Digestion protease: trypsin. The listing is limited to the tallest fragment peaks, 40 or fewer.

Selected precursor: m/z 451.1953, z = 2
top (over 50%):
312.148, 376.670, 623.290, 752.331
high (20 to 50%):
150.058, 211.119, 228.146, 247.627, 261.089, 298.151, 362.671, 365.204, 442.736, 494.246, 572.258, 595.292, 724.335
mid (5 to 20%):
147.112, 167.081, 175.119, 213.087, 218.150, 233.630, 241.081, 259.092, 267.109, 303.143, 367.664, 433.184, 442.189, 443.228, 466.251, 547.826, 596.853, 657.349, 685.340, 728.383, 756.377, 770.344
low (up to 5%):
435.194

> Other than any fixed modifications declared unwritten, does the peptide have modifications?
No.

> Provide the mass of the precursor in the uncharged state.
That works out to 900.376 Da: (m/z − 1.00728) × 2.

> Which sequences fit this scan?
#1 ARHEEEM: strong, 95%

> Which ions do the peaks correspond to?
150.06 -> y1+, 211.12 -> b2-NH3+, 228.15 -> b2+, 241.08 -> int(EE-H2O), 247.63 -> b4++, 259.09 -> int(EE), 261.09 -> y2-H2O+, 267.11 -> int(HE), 303.14 -> b5-H2O++, 312.15 -> b5++, 365.20 -> b3+, 367.66 -> b6-H2O++, 376.67 -> b6++, 442.19 -> precursor-H2O++, 466.25 -> a4+, 494.25 -> b4+, 595.29 -> a5+, 623.29 -> b5+, 724.34 -> a6+, 752.33 -> b6+

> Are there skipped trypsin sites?
1 skipped, after R2.

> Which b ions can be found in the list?
b2, b3, b4, b5 and b6.